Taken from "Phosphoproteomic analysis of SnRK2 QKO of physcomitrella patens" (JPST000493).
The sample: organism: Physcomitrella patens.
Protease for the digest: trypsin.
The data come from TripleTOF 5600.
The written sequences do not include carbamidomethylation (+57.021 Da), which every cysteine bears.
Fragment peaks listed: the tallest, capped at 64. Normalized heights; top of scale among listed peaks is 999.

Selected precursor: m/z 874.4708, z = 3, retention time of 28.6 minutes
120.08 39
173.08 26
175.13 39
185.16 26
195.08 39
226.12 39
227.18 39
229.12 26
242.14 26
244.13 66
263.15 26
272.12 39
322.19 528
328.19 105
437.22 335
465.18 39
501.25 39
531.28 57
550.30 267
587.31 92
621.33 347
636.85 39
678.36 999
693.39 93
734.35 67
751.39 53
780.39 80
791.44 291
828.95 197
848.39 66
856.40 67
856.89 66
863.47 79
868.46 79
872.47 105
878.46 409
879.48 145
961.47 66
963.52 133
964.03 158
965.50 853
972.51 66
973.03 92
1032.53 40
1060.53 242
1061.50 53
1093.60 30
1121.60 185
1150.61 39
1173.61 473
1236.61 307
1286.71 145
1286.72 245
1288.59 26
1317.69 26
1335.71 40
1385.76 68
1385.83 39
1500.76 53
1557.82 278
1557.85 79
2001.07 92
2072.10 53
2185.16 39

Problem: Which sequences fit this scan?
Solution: VLDEANHPALLLVDGVSSIGAIDFR
Reliability: 99%

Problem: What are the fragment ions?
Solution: y6+ = 678.36; y9+ = 965.50; y2+ = 322.19; b11+ = 1173.61; y8+ = 878.46; y5+ = 621.33; y3+ = 437.22; y12+ = 1236.61; y7+ = 791.44; b15+ = 1557.82; y4+ = 550.30; b10+ = 1060.53; b16++ = 828.95; y11+ = 1121.60; b12+ = 1286.71; b19-H2O++ = 963.52; b17++ = 872.47; b13++ = 693.39; b11++ = 587.31; b20+ = 2001.07; parent-H2O+++ = 868.46; b17-H2O++ = 863.47; b13+ = 1385.76; internal-GVS = 244.13; b19++ = 972.51; b21+ = 2072.10; y13+ = 1335.71; imm F = 120.08; internal-GVS-H2O = 226.12; b23++ = 1150.61; b22+ = 2185.16; a2+ = 185.16; y13-H2O+ = 1317.69

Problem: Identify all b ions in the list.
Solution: b10, b11, b12, b13, b15, b16, b17, b19, b20, b21, b22 and b23.